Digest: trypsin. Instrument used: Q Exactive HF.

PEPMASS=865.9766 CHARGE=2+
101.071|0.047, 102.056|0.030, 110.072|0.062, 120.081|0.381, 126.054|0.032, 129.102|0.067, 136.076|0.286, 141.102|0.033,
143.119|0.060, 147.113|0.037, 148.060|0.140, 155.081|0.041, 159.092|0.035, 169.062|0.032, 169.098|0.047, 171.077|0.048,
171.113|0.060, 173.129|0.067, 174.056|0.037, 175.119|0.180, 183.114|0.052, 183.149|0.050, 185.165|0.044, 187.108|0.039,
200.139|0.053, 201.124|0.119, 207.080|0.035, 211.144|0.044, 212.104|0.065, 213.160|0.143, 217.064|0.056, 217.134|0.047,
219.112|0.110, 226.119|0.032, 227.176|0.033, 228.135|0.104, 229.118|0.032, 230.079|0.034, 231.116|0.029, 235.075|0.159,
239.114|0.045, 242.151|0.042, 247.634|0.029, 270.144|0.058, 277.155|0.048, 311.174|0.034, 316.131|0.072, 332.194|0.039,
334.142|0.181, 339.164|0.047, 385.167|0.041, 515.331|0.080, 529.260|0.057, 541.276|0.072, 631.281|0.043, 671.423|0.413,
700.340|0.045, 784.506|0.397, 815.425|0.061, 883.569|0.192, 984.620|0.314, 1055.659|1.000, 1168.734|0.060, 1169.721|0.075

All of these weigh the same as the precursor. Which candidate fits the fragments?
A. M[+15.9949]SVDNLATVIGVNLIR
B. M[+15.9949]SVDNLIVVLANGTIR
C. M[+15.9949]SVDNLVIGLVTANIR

A, sequence M[+15.9949]SVDNLATVIGVNLIR.

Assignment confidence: 0.99
Ion assignments:
int. IG-28	143.12
int. SV-18	169.10
b2-64	171.08
int. IG	171.11
int. TV-28	173.13
y1	175.12
int. TV-18	183.11
int. VI-28	185.17
int. SV	187.11
int. NL-28	200.14
int. TV	201.12
a2	207.08
int. VI	213.16
b2-18	217.06
int. LI	227.18
int. NL	228.14
int. DN	230.08
b2	235.08
b3-64	270.14
b3-18	316.13
b3	334.14
y4	515.33
y6	671.42
y7	784.51
y8	883.57
y9	984.62
y10	1055.66
y11	1168.73